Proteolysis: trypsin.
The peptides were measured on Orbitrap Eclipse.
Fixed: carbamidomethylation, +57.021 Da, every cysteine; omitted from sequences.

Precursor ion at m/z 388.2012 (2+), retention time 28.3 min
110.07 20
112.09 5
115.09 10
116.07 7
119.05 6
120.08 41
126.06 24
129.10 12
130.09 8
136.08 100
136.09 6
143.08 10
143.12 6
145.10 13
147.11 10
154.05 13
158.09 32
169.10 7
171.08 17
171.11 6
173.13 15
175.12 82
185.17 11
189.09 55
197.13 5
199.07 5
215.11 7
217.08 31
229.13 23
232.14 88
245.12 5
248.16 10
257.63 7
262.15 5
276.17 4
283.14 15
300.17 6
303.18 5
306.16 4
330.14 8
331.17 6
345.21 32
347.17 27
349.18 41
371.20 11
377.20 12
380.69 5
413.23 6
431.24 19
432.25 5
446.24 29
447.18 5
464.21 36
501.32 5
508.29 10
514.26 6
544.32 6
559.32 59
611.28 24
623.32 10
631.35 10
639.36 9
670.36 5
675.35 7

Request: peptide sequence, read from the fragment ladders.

From precursor m/z 388.2012 and charge 2+, the neutral mass comes to 774.388 Da.

y ladder, starting at 19.018 for water plus a proton, read from the C-terminus:
y1 175.12: +156.10 = R
y2 232.14: +57.02 = G
y3 347.17: +115.03 = D
y4 446.24: +99.07 = V
y5 559.32: +113.08 = L/I
The last y ion falls 216.08 short of MH+, which corresponds to perhaps D + T, or E + S (order unknown)

Result: [gap 216.08]LVDGR, incomplete where a mass is shown. Any L could be I.

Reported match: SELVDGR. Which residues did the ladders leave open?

SE accounts for the 216.08 gap (calc. 216.075).
Calculated mass 774.387 Da; observed 774.388 Da.

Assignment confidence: 0.95
Fragment assignments:
| m/z | ion |
|---|---|
| 112.09 | imm. R-NH3 |
| 158.09 | y(1)-NH3 |
| 175.12 | y(1) |
| 189.09 | a(2) |
| 199.07 | b(2)-H2O |
| 215.11 | y(2)-NH3 |
| 217.08 | b(2) |
| 232.14 | y(2) |
| 330.14 | y(3)-NH3 |
| 347.17 | y(3) |
| 446.24 | y(4) |
| 559.32 | y(5) |